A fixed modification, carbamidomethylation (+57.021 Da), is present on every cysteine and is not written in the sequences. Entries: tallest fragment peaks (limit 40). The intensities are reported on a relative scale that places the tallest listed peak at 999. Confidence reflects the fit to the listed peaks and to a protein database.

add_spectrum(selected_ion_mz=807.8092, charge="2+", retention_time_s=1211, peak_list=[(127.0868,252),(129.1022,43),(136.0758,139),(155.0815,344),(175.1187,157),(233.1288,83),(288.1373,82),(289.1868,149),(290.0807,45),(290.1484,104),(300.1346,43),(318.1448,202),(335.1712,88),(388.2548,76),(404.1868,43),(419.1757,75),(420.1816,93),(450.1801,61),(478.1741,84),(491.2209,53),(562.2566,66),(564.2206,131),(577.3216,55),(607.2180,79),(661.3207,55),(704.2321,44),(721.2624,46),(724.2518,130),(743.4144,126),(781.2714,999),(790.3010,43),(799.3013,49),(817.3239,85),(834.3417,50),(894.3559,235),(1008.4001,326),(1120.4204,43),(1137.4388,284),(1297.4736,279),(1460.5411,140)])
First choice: GPYCENIGCCNDR [confident, 99%]
Modifications: only the fixed ones
Molecular formula: C62H95N21O24S3
Calculated mass: 1613.6021 Da
Mass error: +1.1 ppm
Intensity explained: 80%
Backbone bonds with an ion: 11 of 12
Order taken from the database: G1-P2
Annotated peaks: a2 127.09, Y immonium 136.08, b2 155.08, y1 175.12, int. CE 290.08, y2 290.15, b3-H2O 300.13, b3 318.14, y3 404.19, a4 450.18, b4 478.17, y4 564.22, b5 607.22, b6-NH3 704.23, b6 721.26, y5 724.25, y6 781.27, parent-NH3^2 799.30, b7-NH3 817.32, b7 834.34, y7 894.36, y8 1008.40, y9-NH3 1120.42, y9 1137.44, y10 1297.47, y11 1460.54

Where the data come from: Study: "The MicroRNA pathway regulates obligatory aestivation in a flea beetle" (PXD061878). Organism(s): Psylliodes chrysocephalus. Sample details: material: whole body, adult females (pool of 4). Enzymatic digestion was performed using trypsin. Spectra were acquired by HCD fragmentation; the instrument was Q Exactive.